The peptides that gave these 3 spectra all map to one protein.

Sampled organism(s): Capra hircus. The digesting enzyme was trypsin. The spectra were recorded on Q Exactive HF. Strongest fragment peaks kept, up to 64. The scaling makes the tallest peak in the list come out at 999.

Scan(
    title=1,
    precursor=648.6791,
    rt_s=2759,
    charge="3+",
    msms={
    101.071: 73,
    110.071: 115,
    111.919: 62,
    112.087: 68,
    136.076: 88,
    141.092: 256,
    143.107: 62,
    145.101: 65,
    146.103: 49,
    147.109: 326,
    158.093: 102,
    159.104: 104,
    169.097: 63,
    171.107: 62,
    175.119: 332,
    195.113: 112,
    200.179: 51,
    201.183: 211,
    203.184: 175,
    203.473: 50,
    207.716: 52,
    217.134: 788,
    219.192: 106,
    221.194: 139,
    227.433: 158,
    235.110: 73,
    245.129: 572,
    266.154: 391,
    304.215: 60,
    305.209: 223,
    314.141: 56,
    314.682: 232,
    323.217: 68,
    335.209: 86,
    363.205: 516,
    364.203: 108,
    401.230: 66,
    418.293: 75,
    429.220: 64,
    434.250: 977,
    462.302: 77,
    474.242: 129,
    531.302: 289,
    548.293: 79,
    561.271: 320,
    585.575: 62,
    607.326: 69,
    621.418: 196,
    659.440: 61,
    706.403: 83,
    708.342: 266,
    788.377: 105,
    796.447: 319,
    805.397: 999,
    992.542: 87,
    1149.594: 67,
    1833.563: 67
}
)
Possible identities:
#1 [iTRAQ8plex]-EPPPAPFVPFSGGGQR, probability 0.99
Interpreted peaks:
* 101.071 = imm Q
* 112.087 = imm R-NH3
* 158.093 = y1-NH3+
* 175.119 = y1+
* 305.209 = tag ion
* 363.205 = internal PPPA
* 434.250 = b1+
* 474.242 = y5+
* 531.302 = b2+
* 561.271 = y6+
* 607.326 = internal PPPAPF
* 708.342 = y7+
* 788.377 = y8-NH3+
* 796.447 = b5+
* 805.397 = y8+

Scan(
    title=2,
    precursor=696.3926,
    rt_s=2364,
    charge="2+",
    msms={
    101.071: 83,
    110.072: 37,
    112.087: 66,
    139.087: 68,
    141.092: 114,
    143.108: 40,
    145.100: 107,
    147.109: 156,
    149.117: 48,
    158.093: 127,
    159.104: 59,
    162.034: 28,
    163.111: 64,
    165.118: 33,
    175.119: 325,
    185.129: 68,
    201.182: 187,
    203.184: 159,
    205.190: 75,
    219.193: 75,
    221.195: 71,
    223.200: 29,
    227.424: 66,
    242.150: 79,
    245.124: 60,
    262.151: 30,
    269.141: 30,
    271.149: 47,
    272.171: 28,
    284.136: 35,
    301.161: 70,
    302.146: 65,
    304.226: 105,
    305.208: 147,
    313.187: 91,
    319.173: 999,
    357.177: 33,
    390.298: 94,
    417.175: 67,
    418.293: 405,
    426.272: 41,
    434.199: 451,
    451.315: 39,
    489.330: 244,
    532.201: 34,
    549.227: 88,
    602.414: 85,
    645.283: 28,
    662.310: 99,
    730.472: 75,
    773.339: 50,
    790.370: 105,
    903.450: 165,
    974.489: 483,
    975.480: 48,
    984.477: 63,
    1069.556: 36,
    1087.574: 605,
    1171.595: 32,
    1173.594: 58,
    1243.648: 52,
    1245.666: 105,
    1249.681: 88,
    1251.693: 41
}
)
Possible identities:
#1 [iTRAQ8plex]-IALQLDDGSR, probability 0.99
Interpreted peaks:
* 101.071 = imm Q
* 112.087 = imm R-NH3
* 158.093 = y1-NH3+
* 175.119 = y1+
* 185.129 = internal AL
* 242.150 = internal LQ
* 245.124 = y2-NH3+
* 262.151 = y2+
* 301.161 = y3-H2O+
* 302.146 = y3-NH3+
* 313.187 = internal ALQ
* 319.173 = y3+
* 357.177 = internal QLD
* 390.298 = a1+
* 417.175 = y4-NH3+
* 418.293 = b1+
* 426.272 = internal ALQL
* 434.199 = y4+
* 489.330 = b2+
* 532.201 = y5-NH3+
* 549.227 = y5+
* 602.414 = b3+
* 645.283 = y6-NH3+
* 662.310 = y6+
* 730.472 = b4+
* 773.339 = y7-NH3+
* 790.370 = y7+
* 903.450 = y8+
* 974.489 = y9+

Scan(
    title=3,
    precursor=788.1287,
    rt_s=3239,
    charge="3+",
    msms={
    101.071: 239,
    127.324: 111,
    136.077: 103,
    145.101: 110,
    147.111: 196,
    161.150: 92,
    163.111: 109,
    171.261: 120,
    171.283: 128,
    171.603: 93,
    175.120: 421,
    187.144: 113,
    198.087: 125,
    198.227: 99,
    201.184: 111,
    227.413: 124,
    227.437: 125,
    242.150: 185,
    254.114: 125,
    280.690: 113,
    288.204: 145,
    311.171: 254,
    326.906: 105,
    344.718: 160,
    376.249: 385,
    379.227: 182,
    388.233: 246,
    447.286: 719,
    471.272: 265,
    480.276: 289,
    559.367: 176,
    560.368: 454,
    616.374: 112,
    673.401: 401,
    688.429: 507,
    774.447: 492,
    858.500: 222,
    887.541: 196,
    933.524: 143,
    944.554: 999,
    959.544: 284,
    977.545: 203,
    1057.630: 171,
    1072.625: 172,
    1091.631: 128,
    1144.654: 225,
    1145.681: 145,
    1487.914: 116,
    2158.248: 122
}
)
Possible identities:
#1 [iTRAQ8plex]-AALQSTTLQSLGLTGGSAIIR, probability 0.90
Interpreted peaks:
* 101.071 = imm Q
* 175.120 = y1+
* 242.150 = internal LQ
* 288.204 = y2+
* 376.249 = b1+
* 447.286 = b2+
* 559.367 = y5+
* 560.368 = b3+
* 616.374 = y6+
* 673.401 = y7+
* 688.429 = b4+
* 774.447 = y8+
* 858.500 = b6-H2O+
* 887.541 = y9+
* 944.554 = y10+
* 959.544 = b7-H2O+
* 977.545 = b7+
* 1057.630 = y11+
* 1072.625 = b8-H2O+
* 1144.654 = y12+

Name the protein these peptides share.
ASPSCR1 tether for SLC2A4, UBX domain containing (ASPSCR1, A0A452FPZ2).

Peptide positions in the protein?
IALQLDDGSR (94-103), AALQSTTLQSLGLTGGSAIIR (149-169), EPPPAPFVPFSGGGQR (253-268).

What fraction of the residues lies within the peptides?
8%, that is 47 of 571 residues.